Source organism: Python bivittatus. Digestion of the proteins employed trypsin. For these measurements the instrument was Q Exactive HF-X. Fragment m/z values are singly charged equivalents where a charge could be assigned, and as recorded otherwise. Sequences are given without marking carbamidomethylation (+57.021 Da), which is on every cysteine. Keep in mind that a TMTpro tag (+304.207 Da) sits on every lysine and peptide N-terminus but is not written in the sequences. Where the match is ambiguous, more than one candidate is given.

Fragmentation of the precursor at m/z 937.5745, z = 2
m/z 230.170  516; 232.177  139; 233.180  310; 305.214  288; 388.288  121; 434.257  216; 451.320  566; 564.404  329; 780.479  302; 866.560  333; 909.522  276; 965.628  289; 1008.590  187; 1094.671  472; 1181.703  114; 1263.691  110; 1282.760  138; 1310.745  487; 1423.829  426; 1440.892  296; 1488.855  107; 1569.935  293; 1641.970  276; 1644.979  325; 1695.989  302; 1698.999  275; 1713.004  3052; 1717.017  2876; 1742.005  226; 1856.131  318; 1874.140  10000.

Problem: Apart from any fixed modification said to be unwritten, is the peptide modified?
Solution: No modifications to list.

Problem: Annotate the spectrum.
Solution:
451.32  y1
564.40  y2
780.48  y4
909.52  y5
1008.59  y6
1440.89  y7
434.26  b1
866.56  b2
965.63  b3
1094.67  b4
1181.70  b5
1310.75  b6
1423.83  b7
1874.14  precursor
305.21  whole tag

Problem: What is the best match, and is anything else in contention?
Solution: EKVESELK
Certainty: 0.99

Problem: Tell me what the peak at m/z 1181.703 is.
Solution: m/z 1181.703 is assigned as b5, that is, the first 5 residues (EKVES), charge 1+.

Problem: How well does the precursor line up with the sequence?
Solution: m/z (calc) = 937.5744; error = +0.1 ppm.

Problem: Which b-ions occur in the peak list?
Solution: b1, b2, b3, b4, b5, b6 and b7.

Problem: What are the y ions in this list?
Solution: y1, y2, y4, y5, y6 and y7.